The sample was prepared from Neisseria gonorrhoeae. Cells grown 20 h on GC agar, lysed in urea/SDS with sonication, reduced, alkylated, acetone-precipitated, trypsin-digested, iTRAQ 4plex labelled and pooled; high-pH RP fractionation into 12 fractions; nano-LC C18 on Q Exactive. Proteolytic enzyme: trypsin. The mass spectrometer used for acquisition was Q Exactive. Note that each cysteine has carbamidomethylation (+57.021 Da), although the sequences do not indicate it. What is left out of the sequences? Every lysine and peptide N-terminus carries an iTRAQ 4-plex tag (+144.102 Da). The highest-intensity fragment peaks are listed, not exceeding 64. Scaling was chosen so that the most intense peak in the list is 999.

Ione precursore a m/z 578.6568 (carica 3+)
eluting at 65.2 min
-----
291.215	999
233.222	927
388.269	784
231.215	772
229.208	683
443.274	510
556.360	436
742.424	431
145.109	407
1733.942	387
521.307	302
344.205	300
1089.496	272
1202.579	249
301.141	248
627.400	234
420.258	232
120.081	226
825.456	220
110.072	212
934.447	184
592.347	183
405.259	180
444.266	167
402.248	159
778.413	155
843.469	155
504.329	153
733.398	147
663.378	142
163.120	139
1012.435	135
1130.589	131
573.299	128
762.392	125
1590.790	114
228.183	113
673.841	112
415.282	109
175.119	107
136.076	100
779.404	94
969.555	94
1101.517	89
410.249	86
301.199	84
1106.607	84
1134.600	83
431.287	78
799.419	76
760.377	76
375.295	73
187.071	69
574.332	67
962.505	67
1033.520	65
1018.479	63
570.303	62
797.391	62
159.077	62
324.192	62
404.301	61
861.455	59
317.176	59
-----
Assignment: AQVLADTLDAATEK
Confidence: confident
Theoretical neutral mass: 1732.9451 Da
Error: +2.0 ppm
Bonds covered: 12 of 13
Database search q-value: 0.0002
Measured neutral mass: 1732.949 Da
Order not fixed by the main ion series: A1-Q2
Interpreted peaks: 291.215 y(1) +K; 420.258 y(2) +E; 521.307 y(3) +T; 592.347 y(4) +A; 663.378 y(5) +A; 778.413 y(6) +D; 344.205 b(2) +AQ; 443.274 b(3) +V; 556.360 b(4) +L; 627.400 b(5) +A; 742.424 b(6) +D; 843.469 b(7) +T; 402.248 y(2)-18; 574.332 y(4)-18; 825.456 b(7)-18; 415.282 a(3); 145.109 intact tag
Probably mixed in: DLAEINIGDPVVHEEHGIGR (4+, m/z 579.30): 175.119 y(1); 573.299 b(4); 797.391 y(7); 934.447 y(8); 1033.520 y(9)